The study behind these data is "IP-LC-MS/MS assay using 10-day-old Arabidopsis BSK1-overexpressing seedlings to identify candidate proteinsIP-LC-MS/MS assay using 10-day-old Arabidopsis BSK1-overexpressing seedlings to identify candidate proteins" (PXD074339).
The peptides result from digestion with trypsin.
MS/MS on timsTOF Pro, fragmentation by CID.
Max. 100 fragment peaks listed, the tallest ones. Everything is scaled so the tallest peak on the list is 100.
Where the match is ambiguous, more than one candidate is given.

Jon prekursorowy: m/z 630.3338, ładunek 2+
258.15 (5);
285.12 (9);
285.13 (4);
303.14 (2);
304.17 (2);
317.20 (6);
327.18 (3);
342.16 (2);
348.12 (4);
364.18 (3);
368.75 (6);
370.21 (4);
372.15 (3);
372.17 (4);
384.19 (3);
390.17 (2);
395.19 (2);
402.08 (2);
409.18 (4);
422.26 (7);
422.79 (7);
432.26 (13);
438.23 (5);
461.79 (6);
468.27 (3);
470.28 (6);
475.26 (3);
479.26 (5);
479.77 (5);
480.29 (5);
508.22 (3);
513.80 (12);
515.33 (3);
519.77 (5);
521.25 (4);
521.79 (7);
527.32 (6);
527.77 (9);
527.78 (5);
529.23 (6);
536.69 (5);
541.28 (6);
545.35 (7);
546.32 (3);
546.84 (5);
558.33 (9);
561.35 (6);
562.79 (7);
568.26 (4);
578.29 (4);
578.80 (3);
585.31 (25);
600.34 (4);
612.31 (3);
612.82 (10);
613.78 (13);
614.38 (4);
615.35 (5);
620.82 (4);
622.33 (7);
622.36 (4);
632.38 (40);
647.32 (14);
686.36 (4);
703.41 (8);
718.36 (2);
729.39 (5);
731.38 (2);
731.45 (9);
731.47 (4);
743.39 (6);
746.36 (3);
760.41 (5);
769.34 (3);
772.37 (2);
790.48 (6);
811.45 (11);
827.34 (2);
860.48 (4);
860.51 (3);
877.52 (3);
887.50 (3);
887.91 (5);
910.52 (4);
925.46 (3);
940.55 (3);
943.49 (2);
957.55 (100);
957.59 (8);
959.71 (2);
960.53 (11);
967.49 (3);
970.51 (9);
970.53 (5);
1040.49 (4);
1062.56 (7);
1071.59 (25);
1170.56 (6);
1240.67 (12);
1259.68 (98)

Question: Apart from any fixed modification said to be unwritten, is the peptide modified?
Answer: No, none.

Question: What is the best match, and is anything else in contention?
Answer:
* TSNPEVSIREK (0.99)

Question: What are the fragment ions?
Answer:
y2-H2O	258.15
b3-H2O	285.12
b3	303.14
y3	432.26
y9-NH3++	527.78
b5	529.23
y4	545.35
y5-NH3	615.35
y5	632.38
y6	731.45
y7	860.48
y8	957.55
b9-NH3	967.49
y9	1071.59
parent	1259.68

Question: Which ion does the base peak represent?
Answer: That peak, m/z 957.55, is y8: the last 8 residues (PEVSIREK), charge 1+.

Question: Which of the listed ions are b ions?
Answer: b3 and b5.

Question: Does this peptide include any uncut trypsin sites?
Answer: 1 altogether: after R9.